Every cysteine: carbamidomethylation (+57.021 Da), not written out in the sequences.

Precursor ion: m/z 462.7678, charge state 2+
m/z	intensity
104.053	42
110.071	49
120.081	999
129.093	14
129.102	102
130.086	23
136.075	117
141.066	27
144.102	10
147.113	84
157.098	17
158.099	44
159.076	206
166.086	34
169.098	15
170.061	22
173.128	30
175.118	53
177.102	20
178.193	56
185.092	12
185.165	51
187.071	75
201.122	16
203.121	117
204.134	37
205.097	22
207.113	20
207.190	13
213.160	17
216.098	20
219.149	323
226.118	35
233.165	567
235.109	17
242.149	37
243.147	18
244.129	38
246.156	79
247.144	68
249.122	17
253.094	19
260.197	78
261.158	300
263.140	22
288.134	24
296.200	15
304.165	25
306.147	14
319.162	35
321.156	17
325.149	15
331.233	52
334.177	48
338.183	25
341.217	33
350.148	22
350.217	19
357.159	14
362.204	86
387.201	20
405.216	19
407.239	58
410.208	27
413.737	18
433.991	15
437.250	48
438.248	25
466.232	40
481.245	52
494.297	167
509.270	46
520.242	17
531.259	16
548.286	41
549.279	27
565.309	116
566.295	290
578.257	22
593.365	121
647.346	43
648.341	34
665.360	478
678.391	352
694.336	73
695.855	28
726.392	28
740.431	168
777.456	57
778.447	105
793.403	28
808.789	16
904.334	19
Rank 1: FVLQVYR (near certain)
Elemental formula: C45H69N11O10
Calculated monoisotopic mass: 923.5229 Da
Matched intensity: 32%
Backbone bonds with an ion: 6 of 6
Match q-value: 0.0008
Measured neutral mass: 923.521 Da
Order taken from the database: none
Peak assignments:
175.118: y_1
338.183: y_2
437.250: y_3
565.309: y_4
678.391: y_5
777.456: y_6
247.144: b_2
321.156: y_2-NH3
548.286: y_4-NH3
219.149: a_2
341.217: internal VLQ
120.081: imm. F
136.075: imm. Y
Apparently also in the isolation window: FLVGFTNK (2+, m/z 463.26): y_1 147.113, b_2 261.158, y_3 362.204, y_4 509.270, y_5 566.295, b_6 665.360, y_7 778.447

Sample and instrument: The sample was prepared from Homo sapiens. Conditions of this sample: material: retinal pigment epithelium, organelle-enriched fraction; clinical group: early AMD (Minnesota Grading System stage 2). Cleaved with trypsin. Note that the instrument was Orbitrap Fusion Lumos.